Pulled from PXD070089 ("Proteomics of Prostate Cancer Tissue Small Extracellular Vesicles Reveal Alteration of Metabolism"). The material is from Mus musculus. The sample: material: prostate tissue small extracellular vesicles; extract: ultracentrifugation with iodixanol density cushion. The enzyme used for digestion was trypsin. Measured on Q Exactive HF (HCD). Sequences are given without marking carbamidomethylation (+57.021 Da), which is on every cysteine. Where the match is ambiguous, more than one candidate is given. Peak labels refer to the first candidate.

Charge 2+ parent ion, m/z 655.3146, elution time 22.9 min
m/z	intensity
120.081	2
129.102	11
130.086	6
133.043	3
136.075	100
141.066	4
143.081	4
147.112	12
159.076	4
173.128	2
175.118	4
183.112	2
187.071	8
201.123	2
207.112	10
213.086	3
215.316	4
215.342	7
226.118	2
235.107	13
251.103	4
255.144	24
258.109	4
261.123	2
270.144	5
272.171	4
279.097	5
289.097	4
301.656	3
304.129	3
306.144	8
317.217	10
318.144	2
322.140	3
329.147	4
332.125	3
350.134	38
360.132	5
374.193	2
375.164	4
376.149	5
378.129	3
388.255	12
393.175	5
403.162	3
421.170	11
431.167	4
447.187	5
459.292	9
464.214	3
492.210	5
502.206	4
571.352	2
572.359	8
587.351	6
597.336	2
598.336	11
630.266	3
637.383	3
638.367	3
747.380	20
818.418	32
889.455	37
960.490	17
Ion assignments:
m/z 147.112: y1
m/z 317.217: y3
m/z 388.255: y4
m/z 459.292: y5
m/z 587.351: y6
m/z 747.380: y7
m/z 374.193: y7++
m/z 818.418: y8
m/z 889.455: y9
m/z 960.490: y10
m/z 187.071: b2
m/z 350.134: b3
m/z 421.170: b4
m/z 492.210: b5
m/z 129.102: y1-H2O
m/z 130.086: y1-NH3
m/z 332.125: b3-H2O
m/z 403.162: b4-H2O
m/z 159.076: a2
m/z 322.140: a3
m/z 393.175: a4
m/z 464.214: a5
m/z 143.081: int(AA)
m/z 207.112: int(YA-CO)
m/z 235.107: int(YA)
m/z 251.103: int(DY-CO)
m/z 279.097: int(DY)
m/z 289.097: int(CQ)
m/z 306.144: int(YAA)
m/z 360.132: int(ACQ)
m/z 431.167: int(AACQ)
m/z 133.043: C(cam) immonium
m/z 136.075: Y immonium
Interpretation: ADYAAACQAAGIK
Confidence in the match: 0.99
Could also be: -
PTMs: only the fixed ones
Calculated mass: 1308.6132 Da
Precursor mass error: +1.1 ppm
Bonds covered: 10 of 12
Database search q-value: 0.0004
Protein: Mucin-2 (Fcgbpl1, E9PVG8)
Protein positions: 1503-1515
Species: Mus musculus
Observed mass: 1308.615 Da
Stretches of unproven order: A1-D2, G11-I12